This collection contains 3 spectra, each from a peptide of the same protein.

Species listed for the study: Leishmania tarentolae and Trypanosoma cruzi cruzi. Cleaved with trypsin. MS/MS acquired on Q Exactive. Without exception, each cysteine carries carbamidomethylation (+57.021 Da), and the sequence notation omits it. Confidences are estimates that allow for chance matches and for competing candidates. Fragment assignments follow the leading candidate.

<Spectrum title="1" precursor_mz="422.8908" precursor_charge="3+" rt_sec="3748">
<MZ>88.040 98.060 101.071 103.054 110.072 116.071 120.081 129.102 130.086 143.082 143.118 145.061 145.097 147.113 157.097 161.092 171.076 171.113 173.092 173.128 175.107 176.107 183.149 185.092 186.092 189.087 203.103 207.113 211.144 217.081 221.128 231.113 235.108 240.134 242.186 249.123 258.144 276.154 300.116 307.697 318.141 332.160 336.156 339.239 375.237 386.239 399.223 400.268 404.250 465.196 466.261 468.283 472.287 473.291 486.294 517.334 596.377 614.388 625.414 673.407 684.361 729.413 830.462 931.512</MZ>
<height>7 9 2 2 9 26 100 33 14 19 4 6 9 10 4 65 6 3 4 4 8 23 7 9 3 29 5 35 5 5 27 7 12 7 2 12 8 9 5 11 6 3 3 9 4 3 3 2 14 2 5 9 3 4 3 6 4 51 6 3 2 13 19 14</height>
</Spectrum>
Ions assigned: y1 147.11 | y2 276.15 | y3 404.25 | y4 517.33 | y5 614.39 | y5^2+ 307.70 | y6 729.41 | y7 830.46 | y8 931.51 | y8^2+ 466.26 | b2 189.09 | b3 336.16 | y1-18 129.10 | y1-17 130.09 | y2-18 258.14 | y3-18 386.24 | y5-18 596.38 | b2-18 171.08 | b3-18 318.14 | a2 161.09 | internal TT-28 175.11 | internal PL-28 183.15 | internal TT-18 185.09 | internal TT 203.10 | internal SF-28 207.11 | internal PL 211.14 | internal TD 217.08 | internal FT-28 221.13 | internal FT-18 231.11 | internal SF 235.11 | internal LK 242.19 | internal FT 249.12 | internal PLK 339.24 | internal FTTD 465.20 | internal PLKE 468.28 | imm(D) 88.04 | imm(F) 120.08
Assignment: TSFTTDPLKEK 0.99

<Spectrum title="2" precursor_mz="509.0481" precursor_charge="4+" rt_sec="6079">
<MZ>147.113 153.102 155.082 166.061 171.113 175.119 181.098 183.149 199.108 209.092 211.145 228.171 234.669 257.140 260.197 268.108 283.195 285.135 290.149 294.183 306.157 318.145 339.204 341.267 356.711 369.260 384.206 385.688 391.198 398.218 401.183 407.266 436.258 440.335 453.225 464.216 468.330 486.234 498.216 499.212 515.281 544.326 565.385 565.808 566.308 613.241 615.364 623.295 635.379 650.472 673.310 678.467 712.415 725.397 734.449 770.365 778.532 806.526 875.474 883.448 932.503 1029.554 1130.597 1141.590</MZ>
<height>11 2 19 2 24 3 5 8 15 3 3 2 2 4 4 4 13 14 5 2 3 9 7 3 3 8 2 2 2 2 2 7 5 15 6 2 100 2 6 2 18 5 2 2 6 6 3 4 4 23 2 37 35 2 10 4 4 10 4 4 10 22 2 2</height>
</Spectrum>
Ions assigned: y1 147.11 | y2 260.20 | y3 407.27 | y4 544.33 | y5 615.36 | y6 712.42 | y6^2+ 356.71 | y7 875.47 | y8 932.50 | y9 1029.55 | y9^2+ 515.28 | y10 1130.60 | y10^2+ 565.81 | b3 369.26 | b4 468.33 | b4^2+ 234.67 | b5 565.39 | b5^2+ 283.20 | b6 678.47 | b7 806.53 | a3 341.27 | a4 440.34 | a6 650.47 | a7 778.53 | internal PG 155.08 | internal PT-28 171.11 | internal PT-18 181.10 | internal PI-28 183.15 | internal PT 199.11 | internal PI 211.15 | internal PAH 306.16 | internal PGY 318.15 | internal PIQ 339.20 | internal HFI 398.22 | internal PIQP 436.26 | internal PAHF 453.23 | internal PGYPA 486.23 | internal PAHFI 566.31 | internal PGYPAH 623.30
Assignment: RVIVPIQPTPGYPAHFIK 0.99
Likely interfering peptide: FHVVELFK, 2+, precursor 509.79. Ions: b2 285.14 | y2 294.18 | b3 384.21 | y5 635.38 | b6 725.40 | y6 734.45

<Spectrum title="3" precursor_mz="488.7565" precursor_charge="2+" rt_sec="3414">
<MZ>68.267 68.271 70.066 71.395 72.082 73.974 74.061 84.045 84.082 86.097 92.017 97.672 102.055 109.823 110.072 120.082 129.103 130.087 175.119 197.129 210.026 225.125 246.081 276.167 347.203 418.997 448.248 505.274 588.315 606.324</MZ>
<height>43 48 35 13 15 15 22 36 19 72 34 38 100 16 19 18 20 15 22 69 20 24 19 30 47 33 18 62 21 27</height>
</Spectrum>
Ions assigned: y1 175.12 | y2 276.17 | y3 347.20 | y4 448.25 | y5 505.27 | y6 606.32 | y6-18 588.32 | b2-17 225.13 | imm(T) 74.06 | imm(E-18) 84.05 | imm(L/I) 86.10 | imm(E) 102.06
Assignment: QLETGTATR 0.99

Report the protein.
Uncharacterized protein (LtaPh_0302100, A0A640K950, Leishmania tarentolae).

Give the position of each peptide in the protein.
RVIVPIQPTPGYPAHFIK (197-214), TSFTTDPLKEK (215-225), QLETGTATR (361-369).

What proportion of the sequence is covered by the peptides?
38 of the 486 residues, or 8%.